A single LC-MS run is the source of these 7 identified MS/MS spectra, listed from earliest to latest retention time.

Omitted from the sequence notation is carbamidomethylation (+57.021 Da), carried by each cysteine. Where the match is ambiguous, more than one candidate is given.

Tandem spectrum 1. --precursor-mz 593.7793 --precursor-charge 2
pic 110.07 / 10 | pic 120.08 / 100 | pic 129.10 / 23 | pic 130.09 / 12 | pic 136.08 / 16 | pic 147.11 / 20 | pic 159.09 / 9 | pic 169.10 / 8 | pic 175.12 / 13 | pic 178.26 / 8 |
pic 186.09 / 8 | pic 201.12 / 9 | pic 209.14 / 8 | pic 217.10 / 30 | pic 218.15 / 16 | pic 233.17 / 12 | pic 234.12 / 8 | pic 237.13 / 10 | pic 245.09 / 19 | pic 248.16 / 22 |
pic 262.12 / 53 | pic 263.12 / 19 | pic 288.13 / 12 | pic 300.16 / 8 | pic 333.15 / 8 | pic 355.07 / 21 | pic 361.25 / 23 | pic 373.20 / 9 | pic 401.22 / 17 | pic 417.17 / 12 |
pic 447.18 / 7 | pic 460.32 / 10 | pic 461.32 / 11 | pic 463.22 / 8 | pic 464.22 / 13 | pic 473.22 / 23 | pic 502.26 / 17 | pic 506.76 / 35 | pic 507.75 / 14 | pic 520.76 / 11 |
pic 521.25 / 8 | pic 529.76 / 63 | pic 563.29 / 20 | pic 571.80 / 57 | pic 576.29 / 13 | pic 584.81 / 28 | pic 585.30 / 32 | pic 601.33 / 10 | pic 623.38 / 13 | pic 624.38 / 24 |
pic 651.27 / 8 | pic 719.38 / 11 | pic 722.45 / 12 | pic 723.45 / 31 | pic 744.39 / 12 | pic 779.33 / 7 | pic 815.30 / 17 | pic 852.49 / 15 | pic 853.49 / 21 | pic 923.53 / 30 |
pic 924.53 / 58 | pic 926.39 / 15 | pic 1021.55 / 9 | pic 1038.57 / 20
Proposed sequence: FLFQVCGCR 0.90
Precursor neutral mass: 1185.544 Da
What each peak is:
m/z 175.12: y1+
m/z 651.27: y5+
m/z 779.33: y6+
m/z 926.39: y7+
m/z 233.17: a2+
m/z 120.08: immonium F
Further peaks fit a co-eluting peptide: FNAEVYVLTK, charge 2, m/z 592.32; its peaks: y1+ 147.11, y2+ 248.16, b2+ 262.12, y3+ 361.25, y4+ 460.32, y5+ 623.38, y6+ 722.45

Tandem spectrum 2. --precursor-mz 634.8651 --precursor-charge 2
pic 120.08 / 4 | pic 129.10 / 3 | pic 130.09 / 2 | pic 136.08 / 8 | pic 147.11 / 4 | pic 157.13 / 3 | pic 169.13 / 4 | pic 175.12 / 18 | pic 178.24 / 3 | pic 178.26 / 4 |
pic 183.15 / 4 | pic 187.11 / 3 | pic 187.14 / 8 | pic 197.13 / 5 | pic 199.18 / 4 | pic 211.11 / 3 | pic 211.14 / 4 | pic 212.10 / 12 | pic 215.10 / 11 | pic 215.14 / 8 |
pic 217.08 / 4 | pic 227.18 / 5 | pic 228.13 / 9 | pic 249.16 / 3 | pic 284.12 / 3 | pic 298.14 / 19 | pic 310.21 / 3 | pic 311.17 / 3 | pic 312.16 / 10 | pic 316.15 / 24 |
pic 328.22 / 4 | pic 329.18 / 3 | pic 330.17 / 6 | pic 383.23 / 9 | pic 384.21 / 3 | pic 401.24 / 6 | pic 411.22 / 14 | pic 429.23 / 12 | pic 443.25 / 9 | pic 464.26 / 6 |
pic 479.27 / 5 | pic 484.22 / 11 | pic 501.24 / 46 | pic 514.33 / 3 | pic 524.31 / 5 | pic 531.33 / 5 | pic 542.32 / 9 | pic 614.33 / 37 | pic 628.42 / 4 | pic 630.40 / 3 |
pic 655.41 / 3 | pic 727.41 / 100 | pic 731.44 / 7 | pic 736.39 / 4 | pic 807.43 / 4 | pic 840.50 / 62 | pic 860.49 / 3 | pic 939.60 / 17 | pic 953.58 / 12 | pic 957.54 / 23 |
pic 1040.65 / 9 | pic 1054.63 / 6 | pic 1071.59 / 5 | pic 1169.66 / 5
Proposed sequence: VDTLIIIPNDR 0.99
Precursor neutral mass: 1267.716 Da
What each peak is:
m/z 175.12: y1+
m/z 501.24: y4+
m/z 614.33: y5+
m/z 727.41: y6+
m/z 840.50: y7+
m/z 953.58: y8+
m/z 1054.63: y9+
m/z 1169.66: y10+
m/z 215.10: b2+
m/z 316.15: b3+
m/z 429.23: b4+
m/z 542.32: b5+
m/z 655.41: b6+
m/z 484.22: y4-NH3+
m/z 298.14: b3-H2O+
m/z 411.22: b4-H2O+
m/z 524.31: b5-H2O+
m/z 187.11: a2+
m/z 401.24: a4+
m/z 183.15: internal IP-CO
m/z 187.14: internal TL-CO
m/z 197.13: internal TL-H2O
m/z 199.18: internal LI-CO
m/z 211.14: internal IP
m/z 212.10: internal PN
m/z 215.14: internal TL
m/z 217.08: internal DT
m/z 227.18: internal LI
m/z 310.21: internal TLI-H2O
m/z 312.16: internal DTL-H2O
m/z 328.22: internal TLI
m/z 330.17: internal DTL
m/z 443.25: internal DTLI

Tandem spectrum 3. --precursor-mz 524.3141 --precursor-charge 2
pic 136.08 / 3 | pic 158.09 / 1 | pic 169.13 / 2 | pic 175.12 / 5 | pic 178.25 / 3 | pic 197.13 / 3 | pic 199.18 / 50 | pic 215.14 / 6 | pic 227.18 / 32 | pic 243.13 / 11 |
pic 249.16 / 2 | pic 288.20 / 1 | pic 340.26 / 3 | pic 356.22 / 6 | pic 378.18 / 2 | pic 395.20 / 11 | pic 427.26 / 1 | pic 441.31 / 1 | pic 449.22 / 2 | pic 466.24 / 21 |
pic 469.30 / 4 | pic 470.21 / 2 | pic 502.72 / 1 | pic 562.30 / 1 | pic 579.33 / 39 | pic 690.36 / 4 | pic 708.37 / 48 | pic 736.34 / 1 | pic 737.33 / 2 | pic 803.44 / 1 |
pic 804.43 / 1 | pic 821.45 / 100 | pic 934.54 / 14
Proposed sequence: LLLELAGYR 0.99
Precursor neutral mass: 1046.614 Da
What each peak is:
m/z 175.12: y1+
m/z 395.20: y3+
m/z 466.24: y4+
m/z 579.33: y5+
m/z 708.37: y6+
m/z 821.45: y7+
m/z 934.54: y8+
m/z 227.18: b2+
m/z 340.26: b3+
m/z 469.30: b4+
m/z 158.09: y1-NH3+
m/z 378.18: y3-NH3+
m/z 449.22: y4-NH3+
m/z 562.30: y5-NH3+
m/z 690.36: y6-H2O+
m/z 803.44: y7-H2O+
m/z 804.43: y7-NH3+
m/z 199.18: a2+
m/z 441.31: a4+
m/z 215.14: internal LE-CO
m/z 243.13: internal LE
m/z 356.22: internal LLE
m/z 427.26: internal LELA
m/z 136.08: immonium Y

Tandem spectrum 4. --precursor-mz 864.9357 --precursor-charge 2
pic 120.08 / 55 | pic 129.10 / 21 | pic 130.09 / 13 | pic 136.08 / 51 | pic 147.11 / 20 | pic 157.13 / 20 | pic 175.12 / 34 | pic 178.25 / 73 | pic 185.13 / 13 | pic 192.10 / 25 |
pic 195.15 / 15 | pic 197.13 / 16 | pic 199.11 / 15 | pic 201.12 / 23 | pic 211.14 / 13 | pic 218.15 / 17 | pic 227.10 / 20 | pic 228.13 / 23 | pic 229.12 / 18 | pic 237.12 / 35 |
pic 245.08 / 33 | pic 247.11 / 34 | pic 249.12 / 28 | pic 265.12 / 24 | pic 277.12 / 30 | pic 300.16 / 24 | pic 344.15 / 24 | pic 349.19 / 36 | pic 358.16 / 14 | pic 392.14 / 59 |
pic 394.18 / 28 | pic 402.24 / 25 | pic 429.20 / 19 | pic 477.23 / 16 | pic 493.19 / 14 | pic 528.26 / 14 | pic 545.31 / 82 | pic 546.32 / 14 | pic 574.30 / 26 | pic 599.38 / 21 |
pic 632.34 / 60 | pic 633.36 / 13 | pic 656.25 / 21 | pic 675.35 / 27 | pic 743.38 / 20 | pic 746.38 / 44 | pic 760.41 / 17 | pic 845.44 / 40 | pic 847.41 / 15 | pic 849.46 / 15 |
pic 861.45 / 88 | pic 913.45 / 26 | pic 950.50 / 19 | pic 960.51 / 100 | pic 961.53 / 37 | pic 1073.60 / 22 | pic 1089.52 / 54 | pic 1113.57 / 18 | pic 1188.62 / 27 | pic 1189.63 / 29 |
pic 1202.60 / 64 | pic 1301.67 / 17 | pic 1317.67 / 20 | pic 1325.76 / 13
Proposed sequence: YTFEDIVTQSPVMAK 0.90
Precursor neutral mass: 1727.857 Da
What each peak is:
m/z 147.11: y1+
m/z 218.15: y2+
m/z 349.19: y3+
m/z 545.31: y5+
m/z 632.34: y6+
m/z 760.41: y7+
m/z 861.45: y8+
m/z 960.51: y9+
m/z 1073.60: y10+
m/z 1188.62: y11+
m/z 1317.67: y12+
m/z 265.12: b2+
m/z 656.25: b5+
m/z 129.10: y1-H2O+
m/z 130.09: y1-NH3+
m/z 201.12: y2-NH3+
m/z 743.38: y7-NH3+
m/z 247.11: b2-H2O+
m/z 394.18: b3-H2O+
m/z 237.12: a2+
m/z 197.13: internal PV
m/z 229.12: internal DI
m/z 245.08: internal ED
m/z 249.12: internal TF
m/z 277.12: internal FE
m/z 358.16: internal EDI
m/z 392.14: internal FED
m/z 493.19: internal TFED
m/z 120.08: immonium F
m/z 136.08: immonium Y
m/z 1189.63: y11+ M+1

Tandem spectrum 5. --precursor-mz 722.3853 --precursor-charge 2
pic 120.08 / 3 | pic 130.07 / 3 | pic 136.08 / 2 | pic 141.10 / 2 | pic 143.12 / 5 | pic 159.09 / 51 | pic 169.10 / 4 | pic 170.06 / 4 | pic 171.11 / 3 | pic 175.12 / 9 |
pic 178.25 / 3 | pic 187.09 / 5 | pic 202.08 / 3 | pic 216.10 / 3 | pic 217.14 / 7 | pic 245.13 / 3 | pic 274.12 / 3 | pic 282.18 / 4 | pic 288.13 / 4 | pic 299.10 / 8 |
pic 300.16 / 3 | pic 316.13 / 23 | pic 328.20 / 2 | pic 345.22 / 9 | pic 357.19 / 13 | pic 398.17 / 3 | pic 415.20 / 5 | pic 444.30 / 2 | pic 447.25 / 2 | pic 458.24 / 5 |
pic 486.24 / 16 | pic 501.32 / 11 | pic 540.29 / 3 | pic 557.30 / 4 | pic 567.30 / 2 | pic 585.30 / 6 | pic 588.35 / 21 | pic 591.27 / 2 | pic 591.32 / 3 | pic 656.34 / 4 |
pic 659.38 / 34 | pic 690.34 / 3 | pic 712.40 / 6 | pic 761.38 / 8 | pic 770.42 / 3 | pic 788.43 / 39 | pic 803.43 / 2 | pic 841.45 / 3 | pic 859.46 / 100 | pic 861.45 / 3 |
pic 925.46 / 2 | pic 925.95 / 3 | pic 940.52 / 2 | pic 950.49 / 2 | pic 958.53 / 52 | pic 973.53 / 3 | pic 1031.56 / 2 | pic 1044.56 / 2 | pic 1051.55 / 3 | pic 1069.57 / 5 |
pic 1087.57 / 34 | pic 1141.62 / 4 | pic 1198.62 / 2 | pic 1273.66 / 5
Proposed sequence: GLWEVAEASGVGLR 0.99
Precursor neutral mass: 1442.756 Da
What each peak is:
m/z 175.12: y1+
m/z 345.22: y3+
m/z 444.30: y4+
m/z 501.32: y5+
m/z 588.35: y6+
m/z 659.38: y7+
m/z 788.43: y8+
m/z 859.46: y9+
m/z 958.53: y10+
m/z 1087.57: y11+
m/z 1273.66: y12+
m/z 171.11: b2+
m/z 357.19: b3+
m/z 486.24: b4+
m/z 585.30: b5+
m/z 656.34: b6+
m/z 328.20: y3-NH3+
m/z 770.42: y8-H2O+
m/z 841.45: y9-H2O+
m/z 940.52: y10-H2O+
m/z 1069.57: y11-H2O+
m/z 567.30: b5-H2O+
m/z 143.12: a2+
m/z 458.24: a4+
m/z 288.13: internal WE-CO
m/z 300.16: internal EVA
m/z 316.13: internal WE
m/z 415.20: internal WEV
m/z 159.09: immonium W

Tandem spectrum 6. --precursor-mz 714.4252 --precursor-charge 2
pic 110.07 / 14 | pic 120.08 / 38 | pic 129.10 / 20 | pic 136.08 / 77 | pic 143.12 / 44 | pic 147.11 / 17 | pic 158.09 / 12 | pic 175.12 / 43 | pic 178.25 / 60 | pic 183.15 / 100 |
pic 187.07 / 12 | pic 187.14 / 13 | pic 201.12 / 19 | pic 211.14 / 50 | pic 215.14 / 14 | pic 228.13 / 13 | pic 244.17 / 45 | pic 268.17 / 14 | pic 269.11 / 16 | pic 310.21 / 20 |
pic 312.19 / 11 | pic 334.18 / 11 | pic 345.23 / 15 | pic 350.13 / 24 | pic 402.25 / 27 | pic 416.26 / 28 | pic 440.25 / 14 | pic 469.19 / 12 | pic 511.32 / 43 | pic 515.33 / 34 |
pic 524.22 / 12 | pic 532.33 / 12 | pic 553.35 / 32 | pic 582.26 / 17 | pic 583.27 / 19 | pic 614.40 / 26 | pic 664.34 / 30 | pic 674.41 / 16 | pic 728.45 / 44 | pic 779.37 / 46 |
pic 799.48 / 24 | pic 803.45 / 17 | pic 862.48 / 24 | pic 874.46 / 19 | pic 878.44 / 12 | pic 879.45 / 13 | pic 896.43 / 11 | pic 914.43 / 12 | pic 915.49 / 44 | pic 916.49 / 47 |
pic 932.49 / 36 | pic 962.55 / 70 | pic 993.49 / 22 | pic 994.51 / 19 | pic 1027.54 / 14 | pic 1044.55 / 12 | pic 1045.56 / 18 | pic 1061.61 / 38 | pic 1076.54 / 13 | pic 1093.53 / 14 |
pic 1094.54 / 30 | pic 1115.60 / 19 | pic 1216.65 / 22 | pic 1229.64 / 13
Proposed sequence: GVPLVYAPVIFPR 0.99
Organism: Moorella thermoacetica
Precursor neutral mass: 1426.836 Da
What each peak is:
m/z 175.12: y1+
m/z 532.33: y4+
m/z 728.45: y6+
m/z 799.48: y7+
m/z 962.55: y8+
m/z 1061.61: y9+
m/z 158.09: y1-NH3+
m/z 129.10: a2+
m/z 268.17: internal APV
m/z 310.21: internal VPL
m/z 120.08: immonium F
m/z 136.08: immonium Y
Further peaks fit a co-eluting peptide: GIYGEYLINAQGEDVVAGIR, charge 3, m/z 713.04; its peaks: b3+ 334.18, y3+ 345.23, y4+ 416.26, y5+ 515.33, y6+ 614.40, y9+ 915.49

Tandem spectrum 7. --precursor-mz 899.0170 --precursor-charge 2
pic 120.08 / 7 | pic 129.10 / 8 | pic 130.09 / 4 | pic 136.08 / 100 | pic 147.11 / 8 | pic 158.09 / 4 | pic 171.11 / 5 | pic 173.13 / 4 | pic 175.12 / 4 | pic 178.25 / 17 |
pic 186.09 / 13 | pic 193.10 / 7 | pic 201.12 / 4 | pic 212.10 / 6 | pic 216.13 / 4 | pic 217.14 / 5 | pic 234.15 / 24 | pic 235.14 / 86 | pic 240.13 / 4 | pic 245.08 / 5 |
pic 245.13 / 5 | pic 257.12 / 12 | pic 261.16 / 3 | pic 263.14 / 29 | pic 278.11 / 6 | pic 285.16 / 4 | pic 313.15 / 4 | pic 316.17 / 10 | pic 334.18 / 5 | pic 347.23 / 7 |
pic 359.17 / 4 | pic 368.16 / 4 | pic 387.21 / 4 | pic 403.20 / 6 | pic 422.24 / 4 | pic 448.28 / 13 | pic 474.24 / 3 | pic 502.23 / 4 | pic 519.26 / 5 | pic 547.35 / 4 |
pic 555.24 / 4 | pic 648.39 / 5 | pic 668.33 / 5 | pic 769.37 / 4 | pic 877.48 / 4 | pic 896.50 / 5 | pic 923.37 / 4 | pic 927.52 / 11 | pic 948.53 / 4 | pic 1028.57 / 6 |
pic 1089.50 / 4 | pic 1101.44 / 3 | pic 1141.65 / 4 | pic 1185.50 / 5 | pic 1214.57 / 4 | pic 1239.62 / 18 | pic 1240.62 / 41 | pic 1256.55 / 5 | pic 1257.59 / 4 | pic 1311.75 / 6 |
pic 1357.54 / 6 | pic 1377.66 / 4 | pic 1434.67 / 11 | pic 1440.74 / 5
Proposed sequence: MLAAVGLITPAEGEAIIK 0.90
Precursor neutral mass: 1796.019 Da
What each peak is:
m/z 147.11: y1+
m/z 927.52: y9+
m/z 1028.57: y10+
m/z 1141.65: y11+
m/z 1311.75: y13+
m/z 245.13: b2+
m/z 316.17: b3+
m/z 387.21: b4+
m/z 129.10: y1-H2O+
m/z 130.09: y1-NH3+
m/z 217.14: a2+

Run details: Taxon: Moorella thermoacetica ATCC 39073. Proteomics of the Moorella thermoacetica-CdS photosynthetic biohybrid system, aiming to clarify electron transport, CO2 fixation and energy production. Sample details: strain: ATCC 39073. The protease used was trypsin. Fragmentation was carried out by HCD, with Orbitrap Fusion Lumos as the instrument.